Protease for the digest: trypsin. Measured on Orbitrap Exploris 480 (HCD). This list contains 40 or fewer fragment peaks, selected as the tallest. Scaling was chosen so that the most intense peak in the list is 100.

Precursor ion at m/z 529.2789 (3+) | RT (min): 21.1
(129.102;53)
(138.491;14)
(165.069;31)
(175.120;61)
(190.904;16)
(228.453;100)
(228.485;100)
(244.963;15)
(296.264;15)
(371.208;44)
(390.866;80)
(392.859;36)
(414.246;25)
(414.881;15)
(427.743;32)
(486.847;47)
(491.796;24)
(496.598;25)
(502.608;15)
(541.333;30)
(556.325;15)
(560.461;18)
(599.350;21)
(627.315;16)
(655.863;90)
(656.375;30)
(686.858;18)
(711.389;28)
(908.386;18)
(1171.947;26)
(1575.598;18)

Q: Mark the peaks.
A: 175.120 = y1 +R | 371.208 = y6++ | 427.743 = y7++ +L | 491.796 = y8++ +K | 541.333 = y9++ +V | 655.863 = y11++ +ND | 711.389 = y12-NH3++

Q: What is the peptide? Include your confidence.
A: M[+15.9949]QNDVKLPQGQRR (99%)